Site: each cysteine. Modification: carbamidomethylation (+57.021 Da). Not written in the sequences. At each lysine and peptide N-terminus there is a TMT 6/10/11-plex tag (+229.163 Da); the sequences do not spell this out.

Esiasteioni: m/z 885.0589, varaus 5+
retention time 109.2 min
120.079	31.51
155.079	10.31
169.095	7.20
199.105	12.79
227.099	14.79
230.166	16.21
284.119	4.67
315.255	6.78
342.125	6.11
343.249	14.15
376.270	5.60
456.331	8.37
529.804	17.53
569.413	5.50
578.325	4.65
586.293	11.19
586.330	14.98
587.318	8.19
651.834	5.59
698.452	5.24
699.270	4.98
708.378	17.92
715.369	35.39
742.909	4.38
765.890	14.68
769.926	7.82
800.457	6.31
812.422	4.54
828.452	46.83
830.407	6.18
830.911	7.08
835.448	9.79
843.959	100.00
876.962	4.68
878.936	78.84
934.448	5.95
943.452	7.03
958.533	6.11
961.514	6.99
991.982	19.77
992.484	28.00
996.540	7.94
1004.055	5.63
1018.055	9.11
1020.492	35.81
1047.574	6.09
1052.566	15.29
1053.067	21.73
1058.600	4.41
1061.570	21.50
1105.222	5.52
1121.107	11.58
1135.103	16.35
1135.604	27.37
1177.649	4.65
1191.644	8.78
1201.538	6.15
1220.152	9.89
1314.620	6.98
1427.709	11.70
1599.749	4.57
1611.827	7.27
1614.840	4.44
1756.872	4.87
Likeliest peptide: IQDEIPALSVSRPQTGLSFLGPEPEDLEDLYSRYK (prob. 0.99)
Elemental formula: C193[13C]8H316N46[15N]2O63
Calculated monoisotopic mass: 4420.3208 Da
Matched intensity: 74%
Observed mass: 4420.258 Da
Order not fixed by the main ion series: Q2-D3, P6-A7, L8-R12, P13-G16, L30-Y34
Peak identities: 120.079 = immonium F | 155.079 = internal GP | 169.095 = internal PA | 199.105 = internal PE-CO | 227.099 = internal PE | 230.166 = whole tag | 284.119 = internal GPE | 315.255 = a1 | 342.125 = internal PED | 343.249 = b1 | 376.270 = y1 | 529.804 = y6++ | 586.293 = y12+++ | 586.330 = b3 | 587.318 = y7++ | 651.834 = y8++ | 699.270 = internal PEDLED | 708.378 = y9++ | 715.369 = b4 | 765.890 = y10++ | 769.926 = b12++ | 800.457 = a5 | 828.452 = b5 | 830.407 = y11++ | 830.911 = y11++ isotope | 878.936 = y12++ | 934.448 = y13-H2O++ | 943.452 = y13++ | 961.514 = b16++ | 991.982 = y14++ | 992.484 = y14++ isotope | 996.540 = b7 | 1018.055 = b17++ | 1020.492 = y15++ | 1052.566 = b18-H2O++ | 1053.067 = b18-NH3++ | 1058.600 = y6 | 1061.570 = b18++ | 1135.103 = b19++ | 1135.604 = b19++ isotope | 1191.644 = b20++ | 1220.152 = b21++ | 1756.872 = y12

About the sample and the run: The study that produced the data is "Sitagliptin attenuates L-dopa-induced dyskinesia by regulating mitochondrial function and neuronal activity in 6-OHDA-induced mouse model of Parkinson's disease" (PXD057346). Source species: Mus musculus. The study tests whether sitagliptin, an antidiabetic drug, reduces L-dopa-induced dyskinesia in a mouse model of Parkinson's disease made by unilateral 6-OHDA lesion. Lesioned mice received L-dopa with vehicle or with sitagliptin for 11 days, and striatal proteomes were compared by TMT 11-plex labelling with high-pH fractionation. Peptides were produced with trypsin as the protease. Acquisition details: instrument Orbitrap Exploris 240, fragmentation HCD.